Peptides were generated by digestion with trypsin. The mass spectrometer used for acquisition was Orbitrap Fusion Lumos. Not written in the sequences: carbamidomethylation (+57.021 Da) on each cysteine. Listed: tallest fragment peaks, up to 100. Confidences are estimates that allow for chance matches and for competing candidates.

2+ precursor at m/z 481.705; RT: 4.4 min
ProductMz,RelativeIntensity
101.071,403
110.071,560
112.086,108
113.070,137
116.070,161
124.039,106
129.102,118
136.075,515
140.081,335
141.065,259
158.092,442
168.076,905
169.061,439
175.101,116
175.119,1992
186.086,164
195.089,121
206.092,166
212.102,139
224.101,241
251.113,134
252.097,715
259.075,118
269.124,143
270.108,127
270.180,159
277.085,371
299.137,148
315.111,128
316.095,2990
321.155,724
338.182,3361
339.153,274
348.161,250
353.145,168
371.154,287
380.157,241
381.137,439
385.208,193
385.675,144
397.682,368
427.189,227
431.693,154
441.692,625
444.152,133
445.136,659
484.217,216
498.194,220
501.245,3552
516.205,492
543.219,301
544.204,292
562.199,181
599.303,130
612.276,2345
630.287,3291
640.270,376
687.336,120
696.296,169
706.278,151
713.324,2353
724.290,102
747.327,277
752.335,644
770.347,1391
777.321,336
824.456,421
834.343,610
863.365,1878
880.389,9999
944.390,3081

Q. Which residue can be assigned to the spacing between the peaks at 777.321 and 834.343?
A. The two peaks differ by 57.022; this matches glycine (G), residue mass 57.021.

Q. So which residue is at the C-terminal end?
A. R, arginine.

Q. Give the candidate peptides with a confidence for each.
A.
* QGM(ox)EYYR 0.99

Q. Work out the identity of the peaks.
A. a1 at 101.07, R-NH3 immonium at 112.09, Y immonium at 136.08, a2 at 158.09, b2-H2O at 168.08, b2-NH3 at 169.06, y1 at 175.12, b2 at 186.09, int M(ox)E-H2O at 259.08, b3-CH4SO at 269.12, int M(ox)E at 277.09, b3-H2O at 315.11, b3-NH3 at 316.10, y2-NH3 at 321.16, y2 at 338.18, y5-H2O++ at 380.16, b4-H2O at 444.15, b4-NH3 at 445.14, y3-NH3 at 484.22, y3 at 501.25, y4-H2O at 612.28, y4 at 630.29, y5-CH4SO at 713.32, b6-CH4SO at 724.29, y6-CH4SO at 770.35, y5 at 777.32, y6 at 834.34

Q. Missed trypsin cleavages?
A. Count: 0.